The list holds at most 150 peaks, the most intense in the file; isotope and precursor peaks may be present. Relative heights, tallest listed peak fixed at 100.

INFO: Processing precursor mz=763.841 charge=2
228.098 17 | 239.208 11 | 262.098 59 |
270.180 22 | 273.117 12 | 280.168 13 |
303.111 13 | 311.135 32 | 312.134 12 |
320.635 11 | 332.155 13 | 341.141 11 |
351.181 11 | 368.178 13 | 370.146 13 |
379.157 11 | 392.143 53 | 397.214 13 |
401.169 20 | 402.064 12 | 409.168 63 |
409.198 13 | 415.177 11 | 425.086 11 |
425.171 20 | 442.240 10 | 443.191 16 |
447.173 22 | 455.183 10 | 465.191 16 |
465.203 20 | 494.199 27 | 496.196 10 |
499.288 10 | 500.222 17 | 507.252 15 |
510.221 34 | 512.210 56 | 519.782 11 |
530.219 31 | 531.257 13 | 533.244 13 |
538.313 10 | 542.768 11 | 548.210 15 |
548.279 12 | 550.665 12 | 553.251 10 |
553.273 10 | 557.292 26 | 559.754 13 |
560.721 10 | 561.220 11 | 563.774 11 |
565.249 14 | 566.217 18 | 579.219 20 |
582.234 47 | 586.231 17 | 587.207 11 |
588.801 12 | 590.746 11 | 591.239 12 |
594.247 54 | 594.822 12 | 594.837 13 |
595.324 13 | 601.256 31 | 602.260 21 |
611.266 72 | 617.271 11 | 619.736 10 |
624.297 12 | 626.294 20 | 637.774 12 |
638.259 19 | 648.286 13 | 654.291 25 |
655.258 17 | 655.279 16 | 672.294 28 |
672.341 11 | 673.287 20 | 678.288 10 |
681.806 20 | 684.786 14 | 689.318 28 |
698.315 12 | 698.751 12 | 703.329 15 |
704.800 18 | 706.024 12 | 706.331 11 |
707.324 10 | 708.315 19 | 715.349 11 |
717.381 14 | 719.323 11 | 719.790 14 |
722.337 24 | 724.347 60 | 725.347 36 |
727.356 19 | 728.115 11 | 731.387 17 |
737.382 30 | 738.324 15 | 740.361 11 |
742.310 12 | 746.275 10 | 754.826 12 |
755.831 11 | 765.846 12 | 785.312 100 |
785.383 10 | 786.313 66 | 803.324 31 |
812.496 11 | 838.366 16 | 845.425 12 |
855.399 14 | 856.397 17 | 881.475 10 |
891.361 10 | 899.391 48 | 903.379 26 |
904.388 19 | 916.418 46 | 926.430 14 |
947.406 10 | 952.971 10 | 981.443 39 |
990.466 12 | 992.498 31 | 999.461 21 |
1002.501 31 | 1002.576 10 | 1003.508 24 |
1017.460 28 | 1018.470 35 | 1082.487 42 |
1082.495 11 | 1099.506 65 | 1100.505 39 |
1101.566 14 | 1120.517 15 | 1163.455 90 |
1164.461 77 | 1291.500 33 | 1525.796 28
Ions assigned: 262.098 y2 | 273.117 internal NSA | 311.135 b3-H2O | 392.143 y3-NH3 | 409.168 y3 | 425.171 b4-H2O | 443.191 b4 | 510.221 y4 | 512.210 b5-H2O | 530.219 b5 | 594.247 y5-NH3 | 601.256 b6 | 602.260 b6 13C | 611.266 y5 | 654.291 b7-H2O | 655.279 b7-NH3 | 672.294 b7 | 706.331 y6-H2O | 707.324 y6-NH3 | 724.347 y6 | 725.347 y6 13C | 754.826 p-H2O^2 | 785.312 b8-H2O | 786.313 b8-H2O 13C | 803.324 b8 | 838.366 y7-NH3 | 855.399 y7 | 899.391 b9-NH3 | 916.418 b9 | 926.430 y8 | 999.461 b10-H2O | 1017.460 b10 | 1018.470 b10 13C
Peptide call: EAQNSAAMLTTFNE 0.99
Theoretical neutral mass: 1525.6719 Da
Matched intensity: 37%
Source protein: Dihydrolipoyllysine-residue succinyltransferase component of 2-oxoglutarate dehydrogenase complex (sucB, A0A0H3C529)
Position in protein: 191-204
Precursor neutral mass: 1525.667 Da
Termini: one end was not made by the enzyme
Order taken from the database: E1-N4, N13-E14

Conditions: Sample from Caulobacter vibrioides NA1000. Recorded for this sample: strain: NA1000; medium: PYE. The proteins had been digested by trypsin. Run on timsTOF Pro.